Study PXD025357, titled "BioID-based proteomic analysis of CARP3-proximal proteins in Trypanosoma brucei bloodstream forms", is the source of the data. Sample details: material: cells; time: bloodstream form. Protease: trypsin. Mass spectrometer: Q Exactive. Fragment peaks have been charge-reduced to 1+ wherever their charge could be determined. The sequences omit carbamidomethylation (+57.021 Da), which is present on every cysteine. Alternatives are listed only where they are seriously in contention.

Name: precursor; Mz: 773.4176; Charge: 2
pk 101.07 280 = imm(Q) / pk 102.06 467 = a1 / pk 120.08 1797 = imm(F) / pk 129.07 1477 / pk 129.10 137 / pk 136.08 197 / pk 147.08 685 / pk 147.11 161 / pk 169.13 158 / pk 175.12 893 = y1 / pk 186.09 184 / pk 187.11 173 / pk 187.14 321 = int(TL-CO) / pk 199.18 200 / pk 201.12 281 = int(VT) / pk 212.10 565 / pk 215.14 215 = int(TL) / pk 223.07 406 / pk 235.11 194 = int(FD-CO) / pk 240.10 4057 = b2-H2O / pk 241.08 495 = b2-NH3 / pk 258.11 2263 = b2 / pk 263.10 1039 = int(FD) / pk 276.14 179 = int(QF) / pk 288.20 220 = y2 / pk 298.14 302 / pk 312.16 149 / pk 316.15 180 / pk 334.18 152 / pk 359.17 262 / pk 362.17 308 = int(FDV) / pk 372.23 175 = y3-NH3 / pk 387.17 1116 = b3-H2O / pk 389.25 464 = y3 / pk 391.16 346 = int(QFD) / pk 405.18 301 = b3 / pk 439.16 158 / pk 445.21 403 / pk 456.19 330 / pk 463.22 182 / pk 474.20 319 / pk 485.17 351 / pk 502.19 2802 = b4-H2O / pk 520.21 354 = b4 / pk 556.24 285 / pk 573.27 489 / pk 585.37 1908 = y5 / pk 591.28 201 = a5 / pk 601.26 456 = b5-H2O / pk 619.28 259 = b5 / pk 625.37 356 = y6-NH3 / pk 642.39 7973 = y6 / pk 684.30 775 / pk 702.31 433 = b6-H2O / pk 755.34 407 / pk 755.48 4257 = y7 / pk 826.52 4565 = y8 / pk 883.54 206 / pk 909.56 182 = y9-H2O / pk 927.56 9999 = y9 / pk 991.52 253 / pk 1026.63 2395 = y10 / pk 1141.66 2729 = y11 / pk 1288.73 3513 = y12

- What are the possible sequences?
  EQFDVTALGPVTLR 99%